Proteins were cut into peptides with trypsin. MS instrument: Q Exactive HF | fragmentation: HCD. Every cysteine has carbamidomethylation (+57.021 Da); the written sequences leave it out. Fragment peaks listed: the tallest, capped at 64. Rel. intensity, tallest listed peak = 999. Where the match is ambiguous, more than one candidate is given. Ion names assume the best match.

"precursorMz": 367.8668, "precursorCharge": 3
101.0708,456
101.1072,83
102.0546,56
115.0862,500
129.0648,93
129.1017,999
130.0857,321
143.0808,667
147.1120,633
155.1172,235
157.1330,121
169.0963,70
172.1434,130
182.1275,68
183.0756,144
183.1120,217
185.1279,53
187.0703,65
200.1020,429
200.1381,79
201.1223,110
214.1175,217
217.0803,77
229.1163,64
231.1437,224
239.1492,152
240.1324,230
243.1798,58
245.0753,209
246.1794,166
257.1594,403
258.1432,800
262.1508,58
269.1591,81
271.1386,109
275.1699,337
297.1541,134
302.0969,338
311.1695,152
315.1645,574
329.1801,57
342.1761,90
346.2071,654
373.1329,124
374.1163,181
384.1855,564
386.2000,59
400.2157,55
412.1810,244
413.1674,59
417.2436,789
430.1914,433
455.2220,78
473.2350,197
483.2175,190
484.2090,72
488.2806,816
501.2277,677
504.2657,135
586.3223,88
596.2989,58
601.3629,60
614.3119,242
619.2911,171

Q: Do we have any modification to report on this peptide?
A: No reportable modification.

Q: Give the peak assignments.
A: y1+ +K at 147.1120; y2+ +Q at 275.1699; y3+ +A at 346.2071; y4+ +A at 417.2436; y5+ +A at 488.2806; y6+ +L at 601.3629; b2+ +KA at 200.1381; b3+ +D at 315.1645; b4+ +D at 430.1914; b5+ +A at 501.2277; b6+ +L at 614.3119; y1-H2O+ at 129.1017; y1-NH3+ at 130.0857; y2-H2O+ at 257.1594; y2-NH3+ at 258.1432; y3-NH3+ at 329.1801; y4-NH3+ at 400.2157; b2-H2O+ at 182.1275; b2-NH3+ at 183.1120; b3-H2O+ at 297.1541; b4-H2O+ at 412.1810; b4-NH3+ at 413.1674; b5-H2O+ at 483.2175; b6-H2O+ at 596.2989; a1+ at 101.1072; a2+ at 172.1434; a5+ at 473.2350; int. AA-CO at 115.0862; int. AA at 143.0808; int. AL-CO at 157.1330; int. AL at 185.1279; int. AD at 187.0703; int. AQ at 200.1020; int. AAA at 214.1175; int. AAQ at 271.1386; int. ADD at 302.0969; int. AAAQ at 342.1761; int. ADDA at 373.1329; imm(Q) at 101.0708

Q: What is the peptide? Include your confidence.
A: KADDALAAAQK
Estimated probability: 99%

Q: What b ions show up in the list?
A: b2, b3, b4, b5 and b6.

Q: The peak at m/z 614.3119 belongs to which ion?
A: The peak at m/z 614.3119 belongs to b6+, i.e. the first 6 residues (KADDAL), charge 1+.